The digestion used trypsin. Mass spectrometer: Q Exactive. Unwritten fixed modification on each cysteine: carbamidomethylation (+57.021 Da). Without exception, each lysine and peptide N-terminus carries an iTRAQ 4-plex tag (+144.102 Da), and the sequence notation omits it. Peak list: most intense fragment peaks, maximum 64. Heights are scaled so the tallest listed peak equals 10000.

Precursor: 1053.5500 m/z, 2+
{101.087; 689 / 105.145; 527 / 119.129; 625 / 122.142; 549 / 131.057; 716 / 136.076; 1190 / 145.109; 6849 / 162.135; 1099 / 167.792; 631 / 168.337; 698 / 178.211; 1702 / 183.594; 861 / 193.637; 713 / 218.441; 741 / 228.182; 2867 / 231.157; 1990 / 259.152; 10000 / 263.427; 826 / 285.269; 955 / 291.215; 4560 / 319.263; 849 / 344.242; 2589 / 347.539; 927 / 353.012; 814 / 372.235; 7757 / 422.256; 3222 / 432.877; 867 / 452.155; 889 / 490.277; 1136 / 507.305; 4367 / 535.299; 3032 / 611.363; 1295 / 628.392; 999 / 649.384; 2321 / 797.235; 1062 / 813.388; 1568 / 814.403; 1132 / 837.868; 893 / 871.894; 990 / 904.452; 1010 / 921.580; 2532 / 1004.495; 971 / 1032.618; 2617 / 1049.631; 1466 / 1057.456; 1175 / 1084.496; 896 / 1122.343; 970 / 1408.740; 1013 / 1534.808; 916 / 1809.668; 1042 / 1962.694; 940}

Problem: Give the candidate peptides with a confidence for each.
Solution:
#1 NLYYDEDQKLNMK | 0.99

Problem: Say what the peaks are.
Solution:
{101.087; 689 ? / 105.145; 527 ? / 119.129; 625 ? / 122.142; 549 ? / 131.057; 716 ? / 136.076; 1190 Imm-Y / 145.109; 6849 cleaved tag / 162.135; 1099 ? / 167.792; 631 ? / 168.337; 698 ? / 178.211; 1702 ? / 183.594; 861 ? / 193.637; 713 ? / 218.441; 741 ? / 228.182; 2867 ? / 231.157; 1990 a1 / 259.152; 10000 b1 / 263.427; 826 ? / 285.269; 955 ? / 291.215; 4560 y1 / 319.263; 849 ? / 344.242; 2589 a2 / 347.539; 927 ? / 353.012; 814 ? / 372.235; 7757 b2 / 422.256; 3222 y2 / 432.877; 867 ? / 452.155; 889 ? / 490.277; 1136 ? / 507.305; 4367 a3 / 535.299; 3032 b3 / 611.363; 1295 ? / 628.392; 999 QKLN internal / 649.384; 2321 y4 / 797.235; 1062 ? / 813.388; 1568 b5 / 814.403; 1132 ? / 837.868; 893 ? / 871.894; 990 ? / 904.452; 1010 ? / 921.580; 2532 y5 / 1004.495; 971 ? / 1032.618; 2617 y6-17 / 1049.631; 1466 y6 / 1057.456; 1175 b7 / 1084.496; 896 ? / 1122.343; 970 ? / 1408.740; 1013 y9 / 1534.808; 916 ? / 1809.668; 1042 ? / 1962.694; 940 ?}

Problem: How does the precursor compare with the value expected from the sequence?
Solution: The calculated m/z is 1053.5487, so the error is +1.2 ppm.

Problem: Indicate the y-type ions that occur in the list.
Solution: y1, y2, y4, y5, y6 and y9.